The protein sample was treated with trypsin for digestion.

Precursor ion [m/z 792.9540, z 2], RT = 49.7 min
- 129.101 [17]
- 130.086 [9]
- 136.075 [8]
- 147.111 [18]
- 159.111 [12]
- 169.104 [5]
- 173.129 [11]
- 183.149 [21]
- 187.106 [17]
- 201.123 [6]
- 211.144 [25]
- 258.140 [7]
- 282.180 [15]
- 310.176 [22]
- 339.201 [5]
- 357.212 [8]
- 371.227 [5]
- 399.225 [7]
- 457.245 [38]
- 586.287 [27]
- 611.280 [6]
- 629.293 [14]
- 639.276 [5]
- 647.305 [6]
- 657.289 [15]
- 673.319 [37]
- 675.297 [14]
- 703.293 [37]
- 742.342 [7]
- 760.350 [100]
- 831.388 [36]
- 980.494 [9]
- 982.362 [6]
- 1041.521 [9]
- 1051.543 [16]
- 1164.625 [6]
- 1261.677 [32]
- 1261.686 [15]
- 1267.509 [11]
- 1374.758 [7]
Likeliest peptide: LPLPIAYNEQVLSK
Confidence: fairly high
Mods: none
Chemical formula: C74H121N17O21
Monoisotopic mass: 1583.8923 Da
Explained intensity: 27%
Explained peaks: 1261.677 y11 | 211.144 b2 | 183.149 a2 | 147.111 y1 | 129.101 y1-H2O | 1051.543 y9 | 282.180 int(PIA) | 980.494 y8 | 130.086 y1-NH3 | 136.075 Y immonium | 1374.758 y12 | 1164.625 y10